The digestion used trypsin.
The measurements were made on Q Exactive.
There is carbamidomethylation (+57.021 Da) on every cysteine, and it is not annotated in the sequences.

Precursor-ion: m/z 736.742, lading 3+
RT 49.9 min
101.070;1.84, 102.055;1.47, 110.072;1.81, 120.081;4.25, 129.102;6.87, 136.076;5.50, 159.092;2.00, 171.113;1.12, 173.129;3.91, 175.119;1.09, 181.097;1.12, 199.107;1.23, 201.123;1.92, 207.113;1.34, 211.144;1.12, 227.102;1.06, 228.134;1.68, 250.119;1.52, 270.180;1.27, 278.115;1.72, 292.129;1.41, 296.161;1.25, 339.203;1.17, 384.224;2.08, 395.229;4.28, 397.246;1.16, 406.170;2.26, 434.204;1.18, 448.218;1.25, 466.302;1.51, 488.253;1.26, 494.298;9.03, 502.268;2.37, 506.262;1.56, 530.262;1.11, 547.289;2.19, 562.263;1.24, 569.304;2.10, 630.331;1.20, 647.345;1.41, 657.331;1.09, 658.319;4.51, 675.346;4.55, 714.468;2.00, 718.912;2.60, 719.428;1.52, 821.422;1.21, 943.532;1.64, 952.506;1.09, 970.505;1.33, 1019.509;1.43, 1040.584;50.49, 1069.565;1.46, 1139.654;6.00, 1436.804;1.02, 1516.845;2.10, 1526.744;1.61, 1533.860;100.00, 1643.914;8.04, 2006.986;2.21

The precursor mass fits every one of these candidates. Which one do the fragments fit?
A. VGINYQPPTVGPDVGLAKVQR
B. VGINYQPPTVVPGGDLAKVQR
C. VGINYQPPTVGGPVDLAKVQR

B, i.e. VGINYQPPTVVPGGDLAKVQR. Matching b and y ions: 12 for A, 14 for B and 12 for C.

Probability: 99%
Assignments: imm(Q) at 101.070; a2 at 129.102; imm(Y) at 136.076; internal GI at 171.113; internal TV-CO at 173.129; y1 at 175.119; internal PT-H2O at 181.097; internal PT at 199.107; internal TV at 201.123; internal IN at 228.134; internal NY-CO at 250.119; b3 at 270.180; internal NY at 278.115; internal YQ at 292.129; internal PPT at 296.161; b4 at 384.224; internal PPTV at 395.229; internal PTVV at 397.246; internal NYQ at 406.170; internal GINY at 448.218; internal PPTVV at 494.298; b5-NH3 at 530.262; b5 at 547.289; b6-H2O at 657.331; b6-NH3 at 658.319; b6 at 675.346; y6 at 714.468; y14^2+ at 718.912; y9 at 943.532; b9 at 970.505; y10 at 1040.584; b10 at 1069.565; y11 at 1139.654; y14 at 1436.804; y15-NH3 at 1516.845; y15 at 1533.860; y16-H2O at 1643.914